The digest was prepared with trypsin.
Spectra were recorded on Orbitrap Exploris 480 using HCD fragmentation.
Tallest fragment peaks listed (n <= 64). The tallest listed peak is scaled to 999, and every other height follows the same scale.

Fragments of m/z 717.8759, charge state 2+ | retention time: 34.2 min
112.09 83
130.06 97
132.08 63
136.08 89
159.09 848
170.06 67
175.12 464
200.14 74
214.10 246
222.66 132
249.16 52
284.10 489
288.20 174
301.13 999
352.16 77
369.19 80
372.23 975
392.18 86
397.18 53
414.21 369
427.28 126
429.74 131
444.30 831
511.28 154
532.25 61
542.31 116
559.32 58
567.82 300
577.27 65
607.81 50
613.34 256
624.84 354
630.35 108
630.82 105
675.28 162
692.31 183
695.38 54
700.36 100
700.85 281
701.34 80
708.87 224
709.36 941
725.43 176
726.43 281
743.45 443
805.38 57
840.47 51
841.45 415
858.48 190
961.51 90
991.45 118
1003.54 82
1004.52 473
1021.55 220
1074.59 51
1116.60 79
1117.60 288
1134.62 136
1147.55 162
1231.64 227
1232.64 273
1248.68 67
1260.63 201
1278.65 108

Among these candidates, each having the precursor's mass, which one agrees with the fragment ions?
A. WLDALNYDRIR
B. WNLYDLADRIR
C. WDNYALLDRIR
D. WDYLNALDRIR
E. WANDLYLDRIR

Select B (WNLYDLADRIR). Matched b and y ions: 10 for A, 23 for B, 10 for C, 13 for D and 10 for E.

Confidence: 0.99
Identified fragments:
| m/z | ion |
|---|---|
| 175.12 | y1 +R |
| 288.20 | y2 +I |
| 444.30 | y3 +R |
| 559.32 | y4 +D |
| 743.45 | y6 +LA |
| 372.23 | y6^2 |
| 858.48 | y7 +D |
| 429.74 | y7^2 |
| 1021.55 | y8 +Y |
| 511.28 | y8^2 |
| 1134.62 | y9 +L |
| 567.82 | y9^2 |
| 1248.68 | y10 +N |
| 624.84 | y10^2 |
| 301.13 | b2 +WN |
| 414.21 | b3 +L |
| 577.27 | b4 +Y |
| 692.31 | b5 +D |
| 805.38 | b6 +L |
| 991.45 | b8 +AD |
| 1147.55 | b9 +R |
| 1260.63 | b10 +I |
| 630.82 | b10^2 |
| 427.28 | y3-NH3 |
| 542.31 | y4-NH3 |
| 613.34 | y5-NH3 |
| 725.43 | y6-H2O |
| 726.43 | y6-NH3 |
| 840.47 | y7-H2O |
| 841.45 | y7-NH3 |
| 1003.54 | y8-H2O |
| 1004.52 | y8-NH3 |
| 1117.60 | y9-NH3 |
| 1231.64 | y10-NH3 |
| 284.10 | b2-NH3 |
| 397.18 | b3-NH3 |
| 675.28 | b5-NH3 |
| 1232.64 | a10 |
| 708.87 | prec-H2O^2 |
| 709.36 | prec-NH3^2 |
| 392.18 | internal LYD |
| 112.09 | immonium R-NH3 |
| 136.08 | immonium Y |
| 159.09 | immonium W |